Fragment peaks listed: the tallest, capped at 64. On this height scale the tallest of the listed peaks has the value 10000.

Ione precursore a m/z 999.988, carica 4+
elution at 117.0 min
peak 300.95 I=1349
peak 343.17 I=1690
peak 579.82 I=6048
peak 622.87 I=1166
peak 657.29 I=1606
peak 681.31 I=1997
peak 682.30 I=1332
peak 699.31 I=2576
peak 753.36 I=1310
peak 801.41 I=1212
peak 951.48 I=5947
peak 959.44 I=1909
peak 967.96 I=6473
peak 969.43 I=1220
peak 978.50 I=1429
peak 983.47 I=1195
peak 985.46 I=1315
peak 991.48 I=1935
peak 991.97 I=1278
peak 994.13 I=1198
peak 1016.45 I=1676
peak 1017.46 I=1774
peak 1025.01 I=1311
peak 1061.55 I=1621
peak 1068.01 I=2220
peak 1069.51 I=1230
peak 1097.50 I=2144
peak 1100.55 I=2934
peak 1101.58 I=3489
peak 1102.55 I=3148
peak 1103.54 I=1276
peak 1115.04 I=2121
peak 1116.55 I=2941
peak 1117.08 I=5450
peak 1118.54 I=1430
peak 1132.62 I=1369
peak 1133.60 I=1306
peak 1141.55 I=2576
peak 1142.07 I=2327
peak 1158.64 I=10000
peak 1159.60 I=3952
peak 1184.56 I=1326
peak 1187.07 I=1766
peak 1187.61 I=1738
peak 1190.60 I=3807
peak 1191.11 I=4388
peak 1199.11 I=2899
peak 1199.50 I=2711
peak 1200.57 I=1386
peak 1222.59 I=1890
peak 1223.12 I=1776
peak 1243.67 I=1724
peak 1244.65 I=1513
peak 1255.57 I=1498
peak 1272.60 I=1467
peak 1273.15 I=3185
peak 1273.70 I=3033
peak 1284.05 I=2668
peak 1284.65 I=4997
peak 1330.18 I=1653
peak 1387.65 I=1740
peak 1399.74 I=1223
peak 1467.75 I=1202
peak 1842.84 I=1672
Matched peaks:
951.48  y8
1284.65  y11
967.96  y17²⁺
1068.01  y19²⁺
1141.55  y20²⁺
699.31  b6
1016.45  b9
959.44  b26³⁺
681.31  b6-H2O
682.30  b6-NH3
657.29  b12-H2O²⁺
1017.46  b9 iso1
Peptide call: THSDSK[+43.0058]PYGPMSVGLDFSLPGMEHVYGIPEHADNLR
Match probability: 40%
Neutral mass: 3995.923 Da

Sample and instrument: Organism of origin: Homo sapiens. Sample details: strain: HK-2; material: cells. Enzyme: trypsin. Instrument: Q Exactive; fragmentation: HCD.